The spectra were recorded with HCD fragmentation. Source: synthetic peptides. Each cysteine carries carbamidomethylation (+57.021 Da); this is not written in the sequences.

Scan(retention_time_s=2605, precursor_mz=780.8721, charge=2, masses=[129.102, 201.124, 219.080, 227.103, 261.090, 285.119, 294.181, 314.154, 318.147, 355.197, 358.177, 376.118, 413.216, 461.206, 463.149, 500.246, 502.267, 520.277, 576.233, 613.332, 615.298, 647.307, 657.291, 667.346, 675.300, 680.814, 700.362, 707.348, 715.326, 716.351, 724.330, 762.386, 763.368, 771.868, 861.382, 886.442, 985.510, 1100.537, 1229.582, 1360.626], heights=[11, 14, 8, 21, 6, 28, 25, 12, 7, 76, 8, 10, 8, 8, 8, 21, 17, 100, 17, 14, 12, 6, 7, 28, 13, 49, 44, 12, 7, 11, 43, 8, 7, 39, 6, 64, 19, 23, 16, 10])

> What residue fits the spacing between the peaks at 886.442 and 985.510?
The gap equals 99.068 and corresponds to valine (V), which has a residue mass of 99.068.

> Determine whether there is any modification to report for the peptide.
No, there is none to report.

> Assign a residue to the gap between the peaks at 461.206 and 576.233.
A difference of 115.027 is observed; it matches aspartate (D), residue mass 115.027.

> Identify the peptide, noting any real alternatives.
LSMEDVWSLSKHE 99%

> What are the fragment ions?
201.124 (b2), 219.080 (internal-SM), 261.090 (internal-ME), 285.119 (y2), 314.154 (b3-18), 376.118 (internal-MED), 413.216 (y3), 461.206 (b4), 463.149 (internal-SMED), 500.246 (y4), 576.233 (b5), 613.332 (y5), 615.298 (y10^2), 647.307 (a6), 657.291 (b6-18), 675.300 (b6), 680.814 (y11^2), 700.362 (y6), 707.348 (b12^2), 715.326 (y12-18^2), 724.330 (y12^2), 771.868 (parent-18^2), 861.382 (b7), 886.442 (y7), 985.510 (y8), 1100.537 (y9), 1229.582 (y10), 1360.626 (y11)

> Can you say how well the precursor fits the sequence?
The deviation from the calculated m/z of 780.8718 is +0.4 ppm.

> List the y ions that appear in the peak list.
y2, y3, y4, y5, y6, y7, y8, y9, y10, y11 and y12.